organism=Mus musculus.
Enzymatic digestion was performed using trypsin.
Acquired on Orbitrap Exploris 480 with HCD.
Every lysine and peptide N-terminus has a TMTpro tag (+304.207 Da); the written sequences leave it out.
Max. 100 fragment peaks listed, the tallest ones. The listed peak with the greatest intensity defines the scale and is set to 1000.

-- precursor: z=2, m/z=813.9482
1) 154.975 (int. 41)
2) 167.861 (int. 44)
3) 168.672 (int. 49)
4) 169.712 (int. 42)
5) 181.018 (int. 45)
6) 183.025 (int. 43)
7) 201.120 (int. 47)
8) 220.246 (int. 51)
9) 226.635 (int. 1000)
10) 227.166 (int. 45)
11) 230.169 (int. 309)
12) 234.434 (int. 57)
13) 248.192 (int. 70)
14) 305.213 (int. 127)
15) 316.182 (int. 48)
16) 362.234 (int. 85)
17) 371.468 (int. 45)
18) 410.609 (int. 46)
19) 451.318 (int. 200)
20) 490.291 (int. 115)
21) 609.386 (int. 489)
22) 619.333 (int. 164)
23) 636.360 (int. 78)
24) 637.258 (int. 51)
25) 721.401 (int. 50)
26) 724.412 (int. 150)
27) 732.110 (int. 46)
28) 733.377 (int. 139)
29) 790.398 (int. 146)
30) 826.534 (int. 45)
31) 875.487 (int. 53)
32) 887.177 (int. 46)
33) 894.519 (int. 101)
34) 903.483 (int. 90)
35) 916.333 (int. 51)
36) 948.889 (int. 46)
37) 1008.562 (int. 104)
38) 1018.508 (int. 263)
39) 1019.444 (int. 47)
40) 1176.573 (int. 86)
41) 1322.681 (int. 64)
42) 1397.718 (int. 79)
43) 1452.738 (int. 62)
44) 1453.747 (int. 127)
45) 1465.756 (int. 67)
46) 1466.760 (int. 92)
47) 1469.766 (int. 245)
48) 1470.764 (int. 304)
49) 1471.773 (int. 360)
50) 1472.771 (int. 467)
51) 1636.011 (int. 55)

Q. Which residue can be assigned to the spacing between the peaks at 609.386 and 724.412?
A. The residue matching the gap of 115.026 is aspartate (D), residue mass 115.027.

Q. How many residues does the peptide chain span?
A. Peptide length = 10 residues.

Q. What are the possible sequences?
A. GQENGLDGTK, 0.99

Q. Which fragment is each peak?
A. cleaved tag 305.213, b(1) 362.234, y(1) 451.318, b(2) 490.291, y(3) 609.386, b(3) 619.333, y(4) 724.412, b(4) 733.377, b(5) 790.398, a(6) 875.487, y(6) 894.519, b(6) 903.483, y(7) 1008.562, b(7) 1018.508, b(9) 1176.573

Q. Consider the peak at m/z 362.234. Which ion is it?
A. At m/z 362.234 the ion is b(1), which denotes the first residue (G), charge 1+.

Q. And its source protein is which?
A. Ubiquitin-associated protein 2-like (Ubap2l, Q80X50), residues 152 to 161; number of other genes with the same peptide: 1.

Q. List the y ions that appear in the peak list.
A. y1, y3, y4, y6 and y7.

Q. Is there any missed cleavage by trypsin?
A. It has none.